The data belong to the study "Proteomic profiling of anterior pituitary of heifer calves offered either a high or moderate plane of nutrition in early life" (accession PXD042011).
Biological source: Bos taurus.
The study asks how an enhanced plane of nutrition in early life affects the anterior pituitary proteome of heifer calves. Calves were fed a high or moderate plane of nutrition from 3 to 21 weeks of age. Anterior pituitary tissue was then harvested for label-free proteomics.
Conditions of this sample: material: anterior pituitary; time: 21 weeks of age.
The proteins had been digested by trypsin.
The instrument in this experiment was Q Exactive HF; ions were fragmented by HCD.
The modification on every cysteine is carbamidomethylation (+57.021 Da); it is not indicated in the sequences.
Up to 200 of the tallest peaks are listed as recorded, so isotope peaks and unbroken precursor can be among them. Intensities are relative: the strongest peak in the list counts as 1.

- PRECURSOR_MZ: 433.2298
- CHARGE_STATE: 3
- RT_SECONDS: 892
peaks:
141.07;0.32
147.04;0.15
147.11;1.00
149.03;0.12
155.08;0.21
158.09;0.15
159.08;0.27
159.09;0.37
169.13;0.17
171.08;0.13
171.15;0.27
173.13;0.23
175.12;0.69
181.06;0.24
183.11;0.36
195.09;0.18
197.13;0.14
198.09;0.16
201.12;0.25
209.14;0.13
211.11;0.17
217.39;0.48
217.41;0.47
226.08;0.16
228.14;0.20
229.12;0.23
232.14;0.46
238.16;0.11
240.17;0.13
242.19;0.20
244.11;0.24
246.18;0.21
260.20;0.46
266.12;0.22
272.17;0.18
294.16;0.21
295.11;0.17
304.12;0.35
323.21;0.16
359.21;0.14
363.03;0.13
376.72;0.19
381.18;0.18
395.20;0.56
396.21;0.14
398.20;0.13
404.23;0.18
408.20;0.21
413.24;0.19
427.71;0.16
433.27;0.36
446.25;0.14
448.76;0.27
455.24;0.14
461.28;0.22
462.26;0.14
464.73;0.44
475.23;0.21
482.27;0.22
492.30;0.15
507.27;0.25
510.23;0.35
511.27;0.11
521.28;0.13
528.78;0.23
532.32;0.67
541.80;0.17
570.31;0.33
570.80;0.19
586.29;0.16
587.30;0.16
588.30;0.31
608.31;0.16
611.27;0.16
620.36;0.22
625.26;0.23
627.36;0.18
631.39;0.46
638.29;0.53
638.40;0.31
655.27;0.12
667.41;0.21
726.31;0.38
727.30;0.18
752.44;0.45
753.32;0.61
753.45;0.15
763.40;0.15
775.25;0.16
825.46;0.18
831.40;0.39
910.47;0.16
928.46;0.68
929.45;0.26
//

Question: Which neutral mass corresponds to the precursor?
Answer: The neutral mass is 1296.668 Da, from (m/z − 1.00728) × 3.

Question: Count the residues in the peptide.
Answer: A total of 13 residues.

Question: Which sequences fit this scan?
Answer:
  GTGWAGHVAGTRK, probability 99%

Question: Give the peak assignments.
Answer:
b2-H2O+: 141.07
y1+: 147.11
b2+: 159.08
Imm-W: 159.09
b3-H2O+: 198.09
internal VAG: 228.14
internal AGH: 266.12
internal GHV: 294.16
y8-H2O++: 404.23
y8++: 413.24
y9++: 448.76
y4+: 461.28
y5+: 532.32
y10++: 541.80
y11++: 570.31
y11++ 13C: 570.80
y6+: 631.39
y8+: 825.46

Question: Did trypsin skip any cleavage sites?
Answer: The missed-cleavage count is 1, with no cut after R12.

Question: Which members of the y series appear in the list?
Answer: y1, y4, y5, y6, y8, y9, y10 and y11.